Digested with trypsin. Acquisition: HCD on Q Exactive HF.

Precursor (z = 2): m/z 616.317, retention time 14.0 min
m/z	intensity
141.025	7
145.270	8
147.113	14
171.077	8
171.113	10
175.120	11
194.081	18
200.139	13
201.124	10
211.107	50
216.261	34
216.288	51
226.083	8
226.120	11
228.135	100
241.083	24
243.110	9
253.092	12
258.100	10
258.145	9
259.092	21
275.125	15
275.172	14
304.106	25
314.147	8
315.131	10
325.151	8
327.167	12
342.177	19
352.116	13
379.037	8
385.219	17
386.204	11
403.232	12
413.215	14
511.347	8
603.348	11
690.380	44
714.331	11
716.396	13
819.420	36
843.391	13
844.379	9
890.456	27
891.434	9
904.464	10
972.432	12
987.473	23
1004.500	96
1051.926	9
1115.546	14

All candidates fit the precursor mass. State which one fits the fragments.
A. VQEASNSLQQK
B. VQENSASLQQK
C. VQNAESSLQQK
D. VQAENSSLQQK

Result: C, VQNAESSLQQK.

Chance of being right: 0.99
Fragment annotation:
147.113  y1
275.172  y2
403.232  y3
603.348  y5
690.380  y6
819.420  y7
890.456  y8
1004.500  y9
228.135  b2
342.177  b3
413.215  b4
258.145  y2-NH3
385.219  y3-H2O
386.204  y3-NH3
987.473  y9-NH3
211.107  b2-NH3
325.151  b3-NH3
200.139  a2
201.124  internal-SL
243.110  internal-QN
314.147  internal-QNA
315.131  internal-NAE